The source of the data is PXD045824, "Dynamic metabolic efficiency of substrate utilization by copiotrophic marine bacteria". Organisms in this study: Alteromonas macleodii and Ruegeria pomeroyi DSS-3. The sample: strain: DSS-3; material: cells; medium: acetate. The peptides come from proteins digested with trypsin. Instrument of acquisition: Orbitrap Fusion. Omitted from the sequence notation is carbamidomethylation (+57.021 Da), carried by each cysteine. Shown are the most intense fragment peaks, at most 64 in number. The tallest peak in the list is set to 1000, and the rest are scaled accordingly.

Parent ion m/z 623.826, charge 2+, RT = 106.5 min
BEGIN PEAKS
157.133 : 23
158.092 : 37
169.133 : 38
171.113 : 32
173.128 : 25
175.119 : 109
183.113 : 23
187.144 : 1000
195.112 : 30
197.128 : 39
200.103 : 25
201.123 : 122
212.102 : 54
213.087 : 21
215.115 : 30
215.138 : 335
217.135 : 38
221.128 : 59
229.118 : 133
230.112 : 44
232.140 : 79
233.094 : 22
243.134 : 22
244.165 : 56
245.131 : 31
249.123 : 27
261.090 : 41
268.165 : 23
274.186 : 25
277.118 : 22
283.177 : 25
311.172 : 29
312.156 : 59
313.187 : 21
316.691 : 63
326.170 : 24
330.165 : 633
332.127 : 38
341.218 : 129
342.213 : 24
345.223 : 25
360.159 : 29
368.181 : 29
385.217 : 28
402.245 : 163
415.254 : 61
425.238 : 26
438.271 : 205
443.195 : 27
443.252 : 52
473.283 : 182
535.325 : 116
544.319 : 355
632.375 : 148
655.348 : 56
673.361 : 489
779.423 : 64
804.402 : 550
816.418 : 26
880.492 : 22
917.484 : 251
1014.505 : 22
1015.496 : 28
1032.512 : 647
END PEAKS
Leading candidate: TLDLMEAAGLGR
Match confidence: 0.99
Mods: none | Chemical formula: C52H91N15O18S | Monoisotopic mass: 1245.6387 Da | Matched intensity: 80% | Bonds covered: 10 of 11 | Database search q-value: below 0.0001 | Order not fixed by the main ion series: T1-L2
Interpreted peaks:
BEGIN PEAKS
157.133 : 23 ?
158.092 : 37 y1-NH3
169.133 : 38 ?
171.113 : 32 internal GL
173.128 : 25 ?
175.119 : 109 y1
183.113 : 23 ?
187.144 : 1000 a2
195.112 : 30 ?
197.128 : 39 b2-H2O
200.103 : 25 internal AAG
201.123 : 122 internal LD-CO
212.102 : 54 ?
213.087 : 21 ?
215.115 : 30 y2-NH3
215.138 : 335 b2
217.135 : 38 internal LM-CO
221.128 : 59 ?
229.118 : 133 internal LD
230.112 : 44 ?
232.140 : 79 y2
233.094 : 22 internal ME-CO
243.134 : 22 ?
244.165 : 56 ?
245.131 : 31 internal LM
249.123 : 27 ?
261.090 : 41 internal ME
268.165 : 23 ?
274.186 : 25 ?
277.118 : 22 ?
283.177 : 25 ?
311.172 : 29 ?
312.156 : 59 b3-H2O
313.187 : 21 internal AAGL
316.691 : 63 ?
326.170 : 24 ?
330.165 : 633 b3
332.127 : 38 internal MEA
341.218 : 129 ?
342.213 : 24 ?
345.223 : 25 y3
360.159 : 29 internal DLM
368.181 : 29 ?
385.217 : 28 y4-NH3
402.245 : 163 y4
415.254 : 61 a4
425.238 : 26 b4-H2O
438.271 : 205 ?
443.195 : 27 ?
443.252 : 52 b4
473.283 : 182 y5
535.325 : 116 ?
544.319 : 355 y6
632.375 : 148 ?
655.348 : 56 y7-H2O
673.361 : 489 y7
779.423 : 64 ?
804.402 : 550 y8
816.418 : 26 ?
880.492 : 22 ?
917.484 : 251 y9
1014.505 : 22 y10-H2O
1015.496 : 28 ?
1032.512 : 647 y10
END PEAKS
Likely co-fragmented peptide: GATVTFEGDITFPPPPPK/3 at m/z 624.32, with 230.112 is b3; 244.165 is y2; 341.218 is y3; 438.271 is y4; 535.325 is y5; 632.375 is y6; 880.492 is y8